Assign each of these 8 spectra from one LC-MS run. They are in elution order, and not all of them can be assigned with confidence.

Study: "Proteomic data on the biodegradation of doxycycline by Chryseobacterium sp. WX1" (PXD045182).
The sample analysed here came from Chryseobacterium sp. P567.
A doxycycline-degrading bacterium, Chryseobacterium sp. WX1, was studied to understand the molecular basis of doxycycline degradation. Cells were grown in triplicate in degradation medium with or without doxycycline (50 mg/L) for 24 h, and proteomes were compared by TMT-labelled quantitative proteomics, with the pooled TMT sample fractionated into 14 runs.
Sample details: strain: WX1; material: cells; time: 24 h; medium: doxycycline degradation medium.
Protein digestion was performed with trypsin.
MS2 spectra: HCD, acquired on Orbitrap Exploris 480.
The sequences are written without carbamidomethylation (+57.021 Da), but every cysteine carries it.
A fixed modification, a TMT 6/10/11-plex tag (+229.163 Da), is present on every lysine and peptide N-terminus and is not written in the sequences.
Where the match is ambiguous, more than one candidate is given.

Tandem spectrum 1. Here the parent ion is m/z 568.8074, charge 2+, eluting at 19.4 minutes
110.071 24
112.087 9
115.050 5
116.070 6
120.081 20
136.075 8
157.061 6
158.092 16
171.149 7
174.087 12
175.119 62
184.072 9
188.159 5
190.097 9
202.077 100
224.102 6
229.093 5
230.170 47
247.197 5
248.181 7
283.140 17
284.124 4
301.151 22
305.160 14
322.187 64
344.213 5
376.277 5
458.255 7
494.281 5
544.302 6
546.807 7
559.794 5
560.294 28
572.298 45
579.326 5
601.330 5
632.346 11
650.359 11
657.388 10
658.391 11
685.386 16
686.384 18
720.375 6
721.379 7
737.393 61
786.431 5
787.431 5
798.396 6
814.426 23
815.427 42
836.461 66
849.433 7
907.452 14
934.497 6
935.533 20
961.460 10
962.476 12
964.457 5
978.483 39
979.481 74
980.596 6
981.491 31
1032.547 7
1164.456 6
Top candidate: NNNIEFR picked at isotope +1
ID confidence: 99%
Calculated monoisotopic mass: 1134.5985 Da | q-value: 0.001 | Observed mass: 1135.600 Da (M+1 peak)
Peak labels:
175.12 y1
322.19 y2
344.21 b1
458.26 b2
572.30 b3
685.39 b4
814.43 b5
158.09 y1-NH3
305.16 y2-NH3
544.30 a3
657.39 a4
786.43 a5
559.79 precursor-NH3++
112.09 imm(R-NH3)
120.08 imm(F)
230.17 whole tag
560.29 precursor-NH3++ isotope
658.39 a4 isotope
686.38 b4 isotope
787.43 a5 isotope
815.43 b5 isotope

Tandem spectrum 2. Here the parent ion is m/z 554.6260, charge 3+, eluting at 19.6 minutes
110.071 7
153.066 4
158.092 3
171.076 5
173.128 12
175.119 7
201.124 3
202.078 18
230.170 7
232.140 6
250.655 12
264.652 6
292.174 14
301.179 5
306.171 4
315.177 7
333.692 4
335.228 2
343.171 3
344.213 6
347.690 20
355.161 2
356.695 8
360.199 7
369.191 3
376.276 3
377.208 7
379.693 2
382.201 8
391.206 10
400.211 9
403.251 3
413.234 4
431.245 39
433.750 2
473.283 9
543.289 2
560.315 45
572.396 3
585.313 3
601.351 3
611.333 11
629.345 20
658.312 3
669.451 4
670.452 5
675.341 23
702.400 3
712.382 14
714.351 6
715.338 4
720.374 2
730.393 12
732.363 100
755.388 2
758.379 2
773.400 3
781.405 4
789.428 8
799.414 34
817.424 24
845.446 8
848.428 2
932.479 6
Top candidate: NSPTTSIGN[Deamidated]SLQGR
ID confidence: 99%
Calculated monoisotopic mass: 1660.8583 Da | Mass error: -1.3 ppm | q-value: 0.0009 | Observed mass: 1660.856 Da
Peak labels:
175.12 y1
232.14 y2
360.20 y3
473.28 y4
560.32 y5
675.34 y6
732.36 y7
845.45 y8
932.48 y9
344.21 b1
431.25 b2
629.35 b4
730.39 b5
817.42 b6
158.09 y1-NH3
343.17 y3-NH3
543.29 y5-NH3
658.31 y6-NH3
714.35 y7-H2O
715.34 y7-NH3
413.23 b2-H2O
611.33 b4-H2O
712.38 b5-H2O
799.41 b6-H2O
403.25 a2
601.35 a4
702.40 a5
789.43 a6
173.13 SI-CO internal
201.12 SI internal
230.17 whole tag

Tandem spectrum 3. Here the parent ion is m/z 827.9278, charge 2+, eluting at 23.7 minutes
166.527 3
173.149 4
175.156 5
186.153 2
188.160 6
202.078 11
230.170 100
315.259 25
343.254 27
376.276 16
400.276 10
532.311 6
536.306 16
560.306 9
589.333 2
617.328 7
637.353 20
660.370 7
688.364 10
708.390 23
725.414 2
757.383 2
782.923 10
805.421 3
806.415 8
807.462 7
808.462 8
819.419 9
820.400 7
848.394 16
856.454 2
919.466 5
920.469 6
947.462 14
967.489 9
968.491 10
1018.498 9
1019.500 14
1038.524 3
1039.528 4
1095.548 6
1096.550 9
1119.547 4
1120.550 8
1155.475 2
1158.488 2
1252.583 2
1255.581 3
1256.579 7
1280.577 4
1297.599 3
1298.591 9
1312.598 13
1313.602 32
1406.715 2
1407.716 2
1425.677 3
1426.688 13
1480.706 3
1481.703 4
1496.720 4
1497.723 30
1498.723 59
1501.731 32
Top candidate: IGCGACVATCK
ID confidence: 99%
Calculated monoisotopic mass: 1653.8406 Da | Mass error: +0.2 ppm | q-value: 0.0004 | Observed mass: 1653.841 Da
Peak labels:
376.28 y1
536.31 y2
637.35 y3
708.39 y4
807.46 y5
967.49 y6
1038.52 y7
1095.55 y8
1255.58 y9
1312.60 y10
343.25 b1
400.28 b2
560.31 b3
617.33 b4
688.36 b5
848.39 b6
947.46 b7
1018.50 b8
1119.55 b9
315.26 a1
532.31 a3
589.33 a4
660.37 a5
820.40 a6
919.47 a7
819.42 precursor-NH3++
230.17 whole tag
968.49 y6 isotope

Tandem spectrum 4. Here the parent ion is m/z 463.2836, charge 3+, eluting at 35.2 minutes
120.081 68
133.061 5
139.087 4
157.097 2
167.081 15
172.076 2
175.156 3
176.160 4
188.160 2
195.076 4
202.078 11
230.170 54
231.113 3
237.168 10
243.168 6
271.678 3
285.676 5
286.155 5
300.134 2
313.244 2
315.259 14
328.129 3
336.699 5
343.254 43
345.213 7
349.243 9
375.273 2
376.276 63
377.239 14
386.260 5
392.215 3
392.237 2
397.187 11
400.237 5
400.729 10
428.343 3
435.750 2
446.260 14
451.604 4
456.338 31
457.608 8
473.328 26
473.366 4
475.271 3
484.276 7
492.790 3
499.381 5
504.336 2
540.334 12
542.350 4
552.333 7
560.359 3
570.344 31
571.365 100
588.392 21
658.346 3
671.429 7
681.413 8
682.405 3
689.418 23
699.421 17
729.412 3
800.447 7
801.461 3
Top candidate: ILDQFS[Dehydrated]PK
ID confidence: 60%
Could also be: LLDQFS[Dehydrated]PK (25%)
Leucine and isoleucine cannot be told apart here.
Observed mass: 1386.829 Da
Peak labels under the best match:
376.28 y1
473.33 y2
237.17 y2++
542.35 y3
271.68 y3++
689.42 y4
345.21 y4++
343.25 b1
456.34 b2
571.37 b3
699.42 b4
336.70 y4-NH3++
800.45 y5-NH3
400.24 y5-H2O++
400.73 y5-NH3++
681.41 b4-H2O
315.26 a1
428.34 a2
671.43 a4
457.61 precursor-NH3+++
139.09 S[Dehydrated]P-CO internal
167.08 S[Dehydrated]P internal
120.08 imm(F)
230.17 whole tag

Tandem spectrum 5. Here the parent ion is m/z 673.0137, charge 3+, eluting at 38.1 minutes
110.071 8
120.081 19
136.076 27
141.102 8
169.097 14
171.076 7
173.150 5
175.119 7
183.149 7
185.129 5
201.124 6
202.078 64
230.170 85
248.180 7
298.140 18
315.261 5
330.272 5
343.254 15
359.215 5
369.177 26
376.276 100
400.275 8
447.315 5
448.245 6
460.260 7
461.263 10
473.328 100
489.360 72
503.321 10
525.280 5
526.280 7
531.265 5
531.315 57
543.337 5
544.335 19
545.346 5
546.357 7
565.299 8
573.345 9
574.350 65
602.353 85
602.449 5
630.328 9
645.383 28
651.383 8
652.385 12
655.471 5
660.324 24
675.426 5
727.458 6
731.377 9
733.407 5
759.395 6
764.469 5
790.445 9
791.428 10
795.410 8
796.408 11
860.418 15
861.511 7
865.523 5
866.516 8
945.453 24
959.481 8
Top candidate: MSPDVADLVEASNNVAR
ID confidence: 80%
Could also be: anything else (20%)
Observed mass: 2016.019 Da
Peak labels:
175.12 y1
731.38 y7
860.42 y8
959.48 y9
448.25 b2
660.32 b4
759.40 b5
945.45 b7
230.17 whole tag

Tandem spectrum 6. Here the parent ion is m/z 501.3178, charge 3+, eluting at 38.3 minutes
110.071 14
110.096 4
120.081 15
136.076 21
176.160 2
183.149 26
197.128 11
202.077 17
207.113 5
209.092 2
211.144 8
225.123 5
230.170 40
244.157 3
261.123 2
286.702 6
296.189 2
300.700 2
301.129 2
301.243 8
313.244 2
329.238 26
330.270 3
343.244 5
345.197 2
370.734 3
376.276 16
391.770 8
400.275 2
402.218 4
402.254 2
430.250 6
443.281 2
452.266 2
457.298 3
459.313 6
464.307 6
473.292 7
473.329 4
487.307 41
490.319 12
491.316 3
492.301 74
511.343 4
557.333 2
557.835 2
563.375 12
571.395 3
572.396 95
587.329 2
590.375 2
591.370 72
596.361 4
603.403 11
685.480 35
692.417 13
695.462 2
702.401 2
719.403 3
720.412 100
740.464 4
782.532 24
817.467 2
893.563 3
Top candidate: VYVEPLLT[Dehydrated]K
ID confidence: 90%
Calculated monoisotopic mass: 1500.9321 Da | Mass error: -0.4 ppm | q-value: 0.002 | Observed mass: 1500.932 Da
Peak labels:
376.28 y1
459.31 y2
572.40 y3
286.70 y3++
685.48 y4
343.24 y4++
782.53 y5
391.77 y5++
329.24 b1
492.30 b2
591.37 b3
720.41 b4
817.47 b5
893.56 y6-H2O
702.40 b4-H2O
301.24 a1
464.31 a2
563.38 a3
692.42 a4
183.15 PL-CO internal
197.13 LT[Dehydrated] internal
211.14 PL internal
136.08 imm(Y)
230.17 whole tag

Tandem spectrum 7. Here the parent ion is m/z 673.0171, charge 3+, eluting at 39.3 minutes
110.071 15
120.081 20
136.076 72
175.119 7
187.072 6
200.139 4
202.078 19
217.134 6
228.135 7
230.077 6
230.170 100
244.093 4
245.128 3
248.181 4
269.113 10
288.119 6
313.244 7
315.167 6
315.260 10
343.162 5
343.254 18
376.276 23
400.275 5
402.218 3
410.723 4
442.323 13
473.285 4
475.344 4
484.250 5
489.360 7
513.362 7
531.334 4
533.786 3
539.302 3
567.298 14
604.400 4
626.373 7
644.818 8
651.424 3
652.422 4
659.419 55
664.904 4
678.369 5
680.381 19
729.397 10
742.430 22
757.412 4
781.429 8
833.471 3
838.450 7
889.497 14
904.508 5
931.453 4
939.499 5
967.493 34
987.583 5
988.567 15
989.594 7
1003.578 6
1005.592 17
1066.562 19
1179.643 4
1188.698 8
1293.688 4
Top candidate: SSYITGEVININ[Deamidated]GGIYS
ID confidence: 90%
Calculated monoisotopic mass: 2016.0254 Da | Mass error: +2.0 ppm | Observed mass: 2016.029 Da
Peak labels:
269.11 y2
484.25 y14+++
567.30 b3
680.38 b4
781.43 b5
838.45 b6
967.49 b7
1066.56 b8
1179.64 b9
1293.69 b10
539.30 a3
939.50 a7
228.14 GGI internal
230.08 N[Deamidated]GG internal
288.12 TGE internal
343.16 NIN[Deamidated] internal
136.08 imm(Y)
230.17 whole tag

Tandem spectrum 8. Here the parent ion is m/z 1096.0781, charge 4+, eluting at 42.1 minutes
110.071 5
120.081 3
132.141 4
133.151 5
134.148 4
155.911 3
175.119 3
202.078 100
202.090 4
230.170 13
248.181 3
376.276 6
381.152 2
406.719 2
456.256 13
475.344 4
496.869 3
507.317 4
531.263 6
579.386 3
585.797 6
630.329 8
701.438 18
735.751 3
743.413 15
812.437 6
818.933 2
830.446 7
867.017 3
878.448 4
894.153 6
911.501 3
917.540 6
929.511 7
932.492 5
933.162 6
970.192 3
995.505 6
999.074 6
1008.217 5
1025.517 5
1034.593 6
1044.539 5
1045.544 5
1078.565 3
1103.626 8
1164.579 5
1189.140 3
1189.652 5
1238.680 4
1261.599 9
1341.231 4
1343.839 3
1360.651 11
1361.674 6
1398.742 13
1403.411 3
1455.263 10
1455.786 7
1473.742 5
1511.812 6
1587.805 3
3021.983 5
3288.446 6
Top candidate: EGDVLSVDCGVILN[Deamidated]GFVGDHAYTFEIGEVKPEVK
ID confidence: 85%
Could also be: anything else (15%)
Calculated monoisotopic mass: 4380.2808 Da | Mass error: +0.6 ppm | Observed mass: 4380.283 Da
Peak labels:
376.28 y1
475.34 y2
701.44 y4
579.39 y6++
1343.84 y8
867.02 y11++
917.54 y12++
999.07 y13++
1034.59 y14++
735.75 y15+++
1189.14 y17++
1238.68 y18++
894.15 y20+++
932.49 y21+++
970.19 y22+++
531.26 b3
630.33 b4
743.41 b5
830.45 b6
929.51 b7
1044.54 b8
1261.60 b10
1360.65 b11
1473.74 b12
812.44 b6-H2O
911.50 b7-H2O
381.15 GDHA internal
110.07 imm(H)
120.08 imm(F)
230.17 whole tag
1045.54 b8 isotope
1189.65 y17++ isotope